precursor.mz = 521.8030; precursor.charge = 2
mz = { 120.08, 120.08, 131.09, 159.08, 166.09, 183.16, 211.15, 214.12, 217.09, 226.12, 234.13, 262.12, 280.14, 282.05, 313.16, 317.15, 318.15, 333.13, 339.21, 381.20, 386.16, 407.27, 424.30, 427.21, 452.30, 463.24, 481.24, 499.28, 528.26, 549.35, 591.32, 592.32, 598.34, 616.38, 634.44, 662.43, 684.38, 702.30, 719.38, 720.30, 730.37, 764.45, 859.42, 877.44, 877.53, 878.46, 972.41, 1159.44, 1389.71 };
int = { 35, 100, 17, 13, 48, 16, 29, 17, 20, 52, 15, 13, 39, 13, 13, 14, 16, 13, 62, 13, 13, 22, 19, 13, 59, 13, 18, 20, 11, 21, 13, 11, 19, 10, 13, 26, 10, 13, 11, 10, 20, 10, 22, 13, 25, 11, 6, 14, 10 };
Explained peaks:
| m/z | ion |
|---|---|
| 234.13 | y2 |
| 381.20 | y3 |
| 591.32 | y5 |
| 226.12 | b2 |
| 339.21 | b3 |
| 452.30 | b4 |
| 549.35 | b5 |
| 662.43 | b6 |
| 217.09 | y2-NH3 |
| 424.30 | a4 |
| 634.44 | a6 |
Leading candidate: KPLLPLM(ox)TN
Match probability: 98%
Modified residues: oxidation on M7 | Monoisotopic mass: 1041.5893 Da | Backbone bonds with an ion: 6 of 8 | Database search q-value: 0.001 | Protein match: Isoform 2 of Erythroid membrane-associated protein (Ermap, Q9JLN5-2) | Position in protein: 139-147 | Organism: Mus musculus | Precursor neutral mass: 1041.591 Da

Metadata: The sample analysed here came from Mus musculus. Digestion of the proteins employed trypsin. Mass spectrometer: TripleTOF 5600. Low-resolution MS/MS; allow 0.5 m/z on fragment masses.